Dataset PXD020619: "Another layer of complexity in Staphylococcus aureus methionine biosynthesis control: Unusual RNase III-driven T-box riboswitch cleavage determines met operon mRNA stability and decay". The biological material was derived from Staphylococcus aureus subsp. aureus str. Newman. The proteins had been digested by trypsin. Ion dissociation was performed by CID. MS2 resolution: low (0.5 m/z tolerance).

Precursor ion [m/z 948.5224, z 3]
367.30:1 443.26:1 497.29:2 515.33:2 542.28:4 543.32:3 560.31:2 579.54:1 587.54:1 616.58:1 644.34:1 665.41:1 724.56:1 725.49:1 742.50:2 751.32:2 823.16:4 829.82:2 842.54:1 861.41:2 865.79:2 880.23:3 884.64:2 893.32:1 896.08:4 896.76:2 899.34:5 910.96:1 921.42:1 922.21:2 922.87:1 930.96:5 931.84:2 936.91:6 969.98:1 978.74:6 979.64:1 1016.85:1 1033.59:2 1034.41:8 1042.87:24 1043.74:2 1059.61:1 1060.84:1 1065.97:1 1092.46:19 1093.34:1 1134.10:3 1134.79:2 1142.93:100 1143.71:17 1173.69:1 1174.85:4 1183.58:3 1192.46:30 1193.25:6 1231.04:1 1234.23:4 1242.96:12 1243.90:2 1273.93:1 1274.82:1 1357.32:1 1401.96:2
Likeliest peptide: MGGNTVTVQNLEVVQVDTENK(+8)VILVK(+8) 99%
Formula: C110[13C]12H211N29[15N]4O41S | Calculated mass: 2842.5445 Da | Error: +0.3 ppm | Intensity explained: 64% | Backbone bonds with an ion: 7 of 25 | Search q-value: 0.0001 | Measured neutral mass: 2842.545 Da | Order taken from the database: M1-N4, N10-V16, D17-K26
Labelled peaks:
b6-18 542.28
y17^2 978.74
y18-18^2 1033.59
y18-17^2 1034.41
y18^2 1042.87
y19^2 1092.46
y20^2 1142.93
y10 1174.85
y21^2 1192.46
y22^2 1242.96